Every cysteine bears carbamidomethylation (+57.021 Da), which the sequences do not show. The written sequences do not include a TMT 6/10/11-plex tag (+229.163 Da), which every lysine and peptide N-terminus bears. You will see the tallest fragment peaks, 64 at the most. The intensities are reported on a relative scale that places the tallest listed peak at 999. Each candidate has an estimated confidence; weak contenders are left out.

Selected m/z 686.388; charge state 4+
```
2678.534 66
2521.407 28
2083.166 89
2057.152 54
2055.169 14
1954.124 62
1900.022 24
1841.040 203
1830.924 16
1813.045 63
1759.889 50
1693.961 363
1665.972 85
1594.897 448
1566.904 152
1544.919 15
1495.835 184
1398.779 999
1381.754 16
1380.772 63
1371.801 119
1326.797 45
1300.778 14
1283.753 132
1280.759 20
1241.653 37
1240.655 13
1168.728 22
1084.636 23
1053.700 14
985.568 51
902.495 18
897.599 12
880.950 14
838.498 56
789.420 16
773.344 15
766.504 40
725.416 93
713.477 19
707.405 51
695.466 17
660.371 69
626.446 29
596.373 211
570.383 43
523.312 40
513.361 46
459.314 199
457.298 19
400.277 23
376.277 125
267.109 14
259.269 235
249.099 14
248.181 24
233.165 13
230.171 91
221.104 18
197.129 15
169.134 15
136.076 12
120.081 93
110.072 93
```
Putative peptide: GLLISAIRDN[Deamidated]DPVVFLEHM[Oxidation]K (99%)
Modifications: deamidation on N10 and oxidation on M19; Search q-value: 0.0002; Neutral mass: 2741.523 Da
Fragment annotation: 1398.779: b11 | 1594.897: b13 | 1693.961: b14 | 596.373: y3-CH4SO | 1841.040: b15 | 459.314: y2-CH4SO | 1495.835: b12 | 1566.904: a13 | 1283.753: b10 | 376.277: y1 | 725.416: y4-CH4SO | 110.072: immonium H | 120.081: immonium F | 230.171: whole tag | 2083.166: b17 | 1665.972: a14 | 660.371: y3 | 1380.772: b11-H2O | 1813.045: a15 | 1954.124: b16 | 838.498: y5-CH4SO | 985.568: y6-CH4SO | 513.361: b3 | 766.504: b6-H2O | 523.312: y2 | 626.446: b4 | 400.277: b2 | 1084.636: y7-CH4SO | 1168.728: b9 | 1280.759: y9-CH4SO | 713.477: b5 | 902.495: y5 | 695.466: b5-H2O | 789.420: y4 | 1381.754: b11-NH3 | 197.129: int. PV | 169.134: int. PV-CO | 2055.169: a17 | 1053.700: b8 | 249.099: int. EH-H2O | 267.109: int. EH | 897.599: b7

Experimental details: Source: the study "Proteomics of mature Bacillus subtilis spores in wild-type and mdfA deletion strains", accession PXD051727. Species sampled: Bacillus subtilis PY79. Experimental condition: strain: PY79; material: mature spores; extract: high pH reversed-phase peptide fraction; fraction: 5. Digestion was done with trypsin. Instrument | Orbitrap Fusion.